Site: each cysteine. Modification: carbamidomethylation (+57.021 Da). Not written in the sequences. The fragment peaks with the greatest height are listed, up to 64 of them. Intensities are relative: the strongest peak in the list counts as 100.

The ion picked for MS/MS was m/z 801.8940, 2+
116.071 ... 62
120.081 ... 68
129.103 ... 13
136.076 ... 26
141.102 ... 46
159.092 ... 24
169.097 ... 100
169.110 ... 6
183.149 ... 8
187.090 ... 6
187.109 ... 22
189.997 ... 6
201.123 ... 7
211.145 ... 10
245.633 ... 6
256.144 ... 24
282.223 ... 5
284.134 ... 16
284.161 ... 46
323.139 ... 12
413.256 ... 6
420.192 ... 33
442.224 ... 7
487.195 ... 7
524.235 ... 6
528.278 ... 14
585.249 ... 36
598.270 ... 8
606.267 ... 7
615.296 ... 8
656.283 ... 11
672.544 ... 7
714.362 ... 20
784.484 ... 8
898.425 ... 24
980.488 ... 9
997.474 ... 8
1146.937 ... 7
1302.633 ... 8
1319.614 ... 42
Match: [Formyl]-FFPWWDANKVPAP
How sure: 0.90
Chemical formula: C81H103N17O18
Mass error: +4.2 ppm
Explained intensity: 63%
Bonds covered: 7 of 12
Protein: OPT oligopeptide transporter (SMACR_03063, A0A8S8ZU29)
Precursor neutral mass: 1601.773 Da
Residues the ladder does not order: W5-V10
Peak annotations: 116.071 y1; 187.109 y2; 284.161 y3; 714.362 y12++; 323.139 b2; 420.192 b3; 606.267 b4; 1319.614 b10; 169.097 y2-H2O; 980.488 y9-NH3; 487.195 internal WDAN; 585.249 internal PWWD; 656.283 internal PWWDA; 120.081 Imm-F; 159.092 Imm-W

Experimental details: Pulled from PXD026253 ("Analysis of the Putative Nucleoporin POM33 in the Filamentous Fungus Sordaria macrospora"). The biological material was derived from Sordaria macrospora. Recorded for this sample: material: mycelium; medium: biomalt maize medium (BMM), liquid; time: 3 days growth; extract: anti-TagRFP-T pulldown, in-gel tryptic digest. Enzymatic digestion was performed using trypsin. The peptides were measured on Q Exactive HF. Where isotope peaks gave a fragment's charge, it was converted to its singly charged m/z.